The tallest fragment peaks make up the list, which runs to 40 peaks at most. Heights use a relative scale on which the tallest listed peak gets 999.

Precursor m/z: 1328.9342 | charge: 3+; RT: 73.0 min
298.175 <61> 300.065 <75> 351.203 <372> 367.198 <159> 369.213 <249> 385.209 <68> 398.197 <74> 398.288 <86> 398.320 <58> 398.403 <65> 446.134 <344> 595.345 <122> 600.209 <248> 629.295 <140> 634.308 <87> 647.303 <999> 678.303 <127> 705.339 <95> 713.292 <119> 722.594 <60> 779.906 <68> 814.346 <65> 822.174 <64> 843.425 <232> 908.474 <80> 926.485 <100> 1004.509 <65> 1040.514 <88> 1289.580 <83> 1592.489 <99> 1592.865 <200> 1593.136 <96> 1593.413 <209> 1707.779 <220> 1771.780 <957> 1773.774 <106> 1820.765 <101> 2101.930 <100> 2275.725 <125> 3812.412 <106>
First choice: C(+39.99)SSQPGLTYDPVPSLSPITTEPINLDDDM(+15.99)HAEQTEK (confidence 0.30); or C(+39.99)SSQPGLTYDPVPSLSPITTEP(+15.99)INLDDDMHAEQTEK (confidence 0.05)
Positional isomers that this scan does not fully resolve.
Labelled peaks for the leading candidate:
- 298.175: int(PSL)
- 300.065: b3-H2O
- 369.213: int(PGLT)
- 385.209: int(PSLS)
- 446.134: b4
- 595.345: int(PSLSPI)
- 600.209: b6
- 634.308: y5
- 647.303: int(PGLTYD)
- 705.339: y6
- 713.292: b7
- 814.346: b8
- 1707.779: y15-CH4SO
- 1771.780: y15

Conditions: The sample is from Schistosoma mansoni. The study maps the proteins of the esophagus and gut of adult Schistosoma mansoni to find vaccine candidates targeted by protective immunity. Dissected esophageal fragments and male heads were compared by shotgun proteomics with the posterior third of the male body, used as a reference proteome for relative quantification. The digest was prepared with trypsin.